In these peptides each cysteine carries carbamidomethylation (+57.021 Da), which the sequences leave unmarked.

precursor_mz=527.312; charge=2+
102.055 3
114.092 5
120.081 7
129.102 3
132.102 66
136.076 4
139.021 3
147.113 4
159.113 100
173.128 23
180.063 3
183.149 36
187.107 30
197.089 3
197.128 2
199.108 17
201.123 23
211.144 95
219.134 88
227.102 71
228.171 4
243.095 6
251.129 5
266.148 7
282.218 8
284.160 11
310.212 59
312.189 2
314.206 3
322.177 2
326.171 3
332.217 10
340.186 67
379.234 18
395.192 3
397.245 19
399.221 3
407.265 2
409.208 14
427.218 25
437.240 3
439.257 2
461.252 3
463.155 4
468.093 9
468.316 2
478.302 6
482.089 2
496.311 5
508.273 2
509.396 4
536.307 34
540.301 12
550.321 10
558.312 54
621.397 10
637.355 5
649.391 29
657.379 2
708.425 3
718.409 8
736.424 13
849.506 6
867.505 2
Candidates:
* SVPLVPELSL | very high
Elemental formula: C49H84N10O15
Monoisotopic mass: 1052.6118 Da
Matched intensity: 84%
Bonds covered: 7 of 9
Residues whose order the peaks leave open: S1-V2, P6-E7
Peak assignments: 102.055 is immonium E, 114.092 is y1-H2O, 132.102 is y1, 159.113 is a2, 183.149 is int PL-CO, 187.107 is b2, 197.128 is int VP, 199.108 is int PE-CO, 201.123 is y2-H2O, 211.144 is int PL, 219.134 is y2, 227.102 is int PE, 266.148 is b3-H2O, 284.160 is b3, 310.212 is int VPL, 314.206 is y3-H2O, 322.177 is int PEL-H2O, 326.171 is int VPE, 332.217 is y3, 340.186 is int PEL, 379.234 is b4-H2O, 397.245 is b4, 407.265 is int PLVP, 427.218 is int PELS, 439.257 is int LVPE, 468.316 is a5, 478.302 is b5-H2O, 496.311 is b5, 536.307 is int PLVPE, 540.301 is y5-H2O, 558.312 is y5, 649.391 is int PLVPEL, 657.379 is y6, 849.506 is y8-H2O

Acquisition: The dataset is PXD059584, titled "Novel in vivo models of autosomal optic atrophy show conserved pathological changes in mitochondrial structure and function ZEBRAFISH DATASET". Species sampled: Danio rerio. Enzyme used for proteolysis: trypsin. Instrument: Q Exactive. The peak lists were processed by MaxQuant, which moves fragments of known charge to their 1+ m/z.